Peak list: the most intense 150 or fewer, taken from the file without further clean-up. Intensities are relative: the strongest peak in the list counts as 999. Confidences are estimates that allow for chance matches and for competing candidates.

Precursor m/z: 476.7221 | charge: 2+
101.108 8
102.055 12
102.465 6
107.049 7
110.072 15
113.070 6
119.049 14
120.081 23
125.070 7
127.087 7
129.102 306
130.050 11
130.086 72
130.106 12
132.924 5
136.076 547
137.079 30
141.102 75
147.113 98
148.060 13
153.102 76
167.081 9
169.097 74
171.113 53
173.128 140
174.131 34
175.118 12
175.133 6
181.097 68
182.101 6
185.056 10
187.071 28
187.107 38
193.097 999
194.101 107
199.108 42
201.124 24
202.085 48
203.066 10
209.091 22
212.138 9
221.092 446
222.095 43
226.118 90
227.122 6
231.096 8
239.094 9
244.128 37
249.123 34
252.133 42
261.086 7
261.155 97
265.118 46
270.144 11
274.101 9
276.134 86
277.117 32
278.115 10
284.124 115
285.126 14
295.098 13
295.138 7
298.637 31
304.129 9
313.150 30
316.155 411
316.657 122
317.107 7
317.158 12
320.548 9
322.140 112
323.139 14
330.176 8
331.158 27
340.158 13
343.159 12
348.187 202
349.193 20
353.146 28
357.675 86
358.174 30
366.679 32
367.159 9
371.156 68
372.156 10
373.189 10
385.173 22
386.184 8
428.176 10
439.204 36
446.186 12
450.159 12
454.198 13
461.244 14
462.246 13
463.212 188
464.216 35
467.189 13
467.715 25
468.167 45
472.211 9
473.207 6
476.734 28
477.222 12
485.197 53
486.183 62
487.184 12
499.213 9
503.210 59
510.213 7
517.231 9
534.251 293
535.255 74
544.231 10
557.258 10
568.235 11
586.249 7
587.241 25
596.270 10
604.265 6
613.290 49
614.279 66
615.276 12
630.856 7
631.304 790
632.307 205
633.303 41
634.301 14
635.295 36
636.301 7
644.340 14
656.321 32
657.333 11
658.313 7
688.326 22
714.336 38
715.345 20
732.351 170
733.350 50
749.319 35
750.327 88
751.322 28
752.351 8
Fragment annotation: 147.11 = y1 | 261.16 = y2 | 348.19 = y3 | 463.21 = y4 | 534.25 = y5 | 631.30 = y6 | 316.16 = y6^2+ | 732.35 = y7 | 366.68 = y7^2+ | 221.09 = b2 | 322.14 = b3 | 129.10 = y1-H2O | 130.09 = y1-NH3 | 244.13 = y2-NH3 | 330.18 = y3-H2O | 331.16 = y3-NH3 | 446.19 = y4-NH3 | 613.29 = y6-H2O | 614.28 = y6-NH3 | 714.34 = y7-H2O | 357.68 = y7-H2O^2+ | 439.20 = y8-H2O^2+ | 304.13 = b3-H2O | 587.24 = b6-H2O | 193.10 = a2 | 467.72 = prec-H2O^2+ | 141.10 = internal-PA-CO | 169.10 = internal-PA | 171.11 = internal-TP-CO | 181.10 = internal-TP-H2O | 185.06 = internal-DS-H2O | 187.07 = internal-AD | 199.11 = internal-TP | 203.07 = internal-DS | 252.13 = internal-TPA-H2O | 265.12 = internal-YT | 270.14 = internal-TPA | 274.10 = internal-ADS | 284.12 = internal-PAD | 317.11 = internal-DSN | 371.16 = internal-PADS | 385.17 = internal-TPAD | 485.20 = internal-PADSN | 101.11 = Imm-K | 136.08 = Imm-Y | 130.11 = y1-H2O iso1 | 137.08 = Imm-Y iso1 | 182.10 = internal-TP-H2O iso1 | 194.10 = a2 iso1 | 222.10 = b2 iso1 | 285.13 = internal-PAD iso1 | 316.66 = y6^2+ iso1 | 317.16 = y6^2+ iso2 | 349.19 = y3 iso1 | 358.17 = y7-H2O^2+ iso1 | 372.16 = internal-PADS iso1 | 464.22 = y4 iso1 | 535.26 = y5 iso1 | 615.28 = y6-NH3 iso1 | 632.31 = y6 iso1 | 715.35 = y7-H2O iso1 | 733.35 = y7 iso1
Match: GYTPADSNK
Chance of being right: 99%
Mods: none; Backbone bonds with an ion: 7 of 8; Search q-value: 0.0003; Organism: Bacillus amyloliquefaciens; Order not shown by the fragments: G1-Y2

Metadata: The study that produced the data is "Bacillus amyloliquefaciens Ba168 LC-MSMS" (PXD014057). The sample analysed here came from Bacillus amyloliquefaciens. Conditions of this sample: strain: Ba168 (CGMCC 6462); material: culture supernatant proteins; medium: inorganic nitrogen medium (glucose, ammonium sulfate); time: 72 h; extract: ammonium sulfate precipitate, tryptic digest. Proteins were subjected to digestion with trypsin. Instrument used: Q Exactive.